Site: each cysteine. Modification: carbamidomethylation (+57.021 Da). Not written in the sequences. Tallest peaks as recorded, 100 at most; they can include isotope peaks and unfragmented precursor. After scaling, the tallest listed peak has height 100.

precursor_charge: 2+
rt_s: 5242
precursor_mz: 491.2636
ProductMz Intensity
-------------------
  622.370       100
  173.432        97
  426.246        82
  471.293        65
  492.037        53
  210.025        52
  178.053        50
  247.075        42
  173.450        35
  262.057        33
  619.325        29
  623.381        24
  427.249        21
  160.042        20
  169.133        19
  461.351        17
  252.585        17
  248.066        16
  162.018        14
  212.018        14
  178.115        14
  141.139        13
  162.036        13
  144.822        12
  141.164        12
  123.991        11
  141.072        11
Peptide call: MDLPVPPGR
Certainty: 90%
Mods: none | Formula: C43H72N12O12S | Calculated mass: 980.5113 Da | Precursor mass error: +1.3 ppm | Cleavages seen: 3 of 8 | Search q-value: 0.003
Peak assignments: {"247.075": "b2", "426.246": "y4", "427.249": "y4+i", "622.370": "y6"}

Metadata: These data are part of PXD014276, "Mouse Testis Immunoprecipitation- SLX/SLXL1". Organism(s): Mus musculus. Sample details: material: testis lysate; treatment: SLX/SLXL1 antibody immunoprecipitation. Cleaved with trypsin. Fragmentation mode: HCD.